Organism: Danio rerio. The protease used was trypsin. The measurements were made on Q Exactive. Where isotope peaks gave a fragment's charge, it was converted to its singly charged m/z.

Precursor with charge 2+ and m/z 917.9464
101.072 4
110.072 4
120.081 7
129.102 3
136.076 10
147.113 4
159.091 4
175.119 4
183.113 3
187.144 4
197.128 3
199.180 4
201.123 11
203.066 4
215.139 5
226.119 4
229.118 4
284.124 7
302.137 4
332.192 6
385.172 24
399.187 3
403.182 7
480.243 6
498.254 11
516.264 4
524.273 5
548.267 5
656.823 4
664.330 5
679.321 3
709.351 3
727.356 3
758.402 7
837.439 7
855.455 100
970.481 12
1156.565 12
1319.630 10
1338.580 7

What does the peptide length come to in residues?
It has 17 residues.

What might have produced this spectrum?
{"DSVTLYWDPPLTDGGAK": "99%"}

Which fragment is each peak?
y(1) (147.113) | y(4) (332.192) | y(6) (548.267) | y(8) (758.402) | y(9) (855.455) | y(10) (970.481) | y(11) (1156.565) | y(12) (1319.630) | b(2) (203.066) | b(3) (302.137) | b(4) (403.182) | b(5) (516.264) | b(6) (679.321) | y(1)-18 (129.102) | y(2)-17 (201.123) | y(9)-18 (837.439) | b(3)-18 (284.124) | b(4)-18 (385.172) | b(5)-18 (498.254) | internal-TL-28 (187.144) | internal-TL-18 (197.128) | internal-TL (215.139) | internal-PPLTD (524.273) | immonium Y (136.076) | immonium W (159.091)